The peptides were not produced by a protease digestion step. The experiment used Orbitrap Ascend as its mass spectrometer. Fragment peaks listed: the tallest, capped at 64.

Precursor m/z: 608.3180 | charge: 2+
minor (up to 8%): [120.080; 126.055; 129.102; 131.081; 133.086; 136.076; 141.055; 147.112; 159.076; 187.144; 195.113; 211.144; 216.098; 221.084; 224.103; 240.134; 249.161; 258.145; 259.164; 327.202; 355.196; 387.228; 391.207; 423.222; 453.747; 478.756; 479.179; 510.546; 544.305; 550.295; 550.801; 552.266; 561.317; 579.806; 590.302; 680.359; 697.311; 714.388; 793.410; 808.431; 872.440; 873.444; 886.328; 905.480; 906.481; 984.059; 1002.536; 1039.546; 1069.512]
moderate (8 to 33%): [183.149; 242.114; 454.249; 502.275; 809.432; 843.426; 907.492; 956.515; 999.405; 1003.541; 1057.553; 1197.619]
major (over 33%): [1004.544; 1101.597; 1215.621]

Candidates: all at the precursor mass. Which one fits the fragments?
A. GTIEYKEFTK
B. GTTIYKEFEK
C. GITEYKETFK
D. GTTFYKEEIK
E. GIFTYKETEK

B, sequence GTTIYKEFEK.

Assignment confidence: high
Peak labels: 147.112 y1+, 423.222 y3+, 552.266 y4+, 680.359 y5+, 843.426 y6+, 956.515 y7+, 478.756 y7++, 1057.553 y8+, 579.806 y9++, 159.076 b2+, 793.410 b7+, 1069.512 b9+, 129.102 y1-H2O+, 258.145 y2-H2O+, 1039.546 y8-H2O+, 242.114 b3-H2O+, 355.196 b4-H2O+, 131.081 a2+, 1215.621 p+, 120.080 Imm-F, 136.076 Imm-Y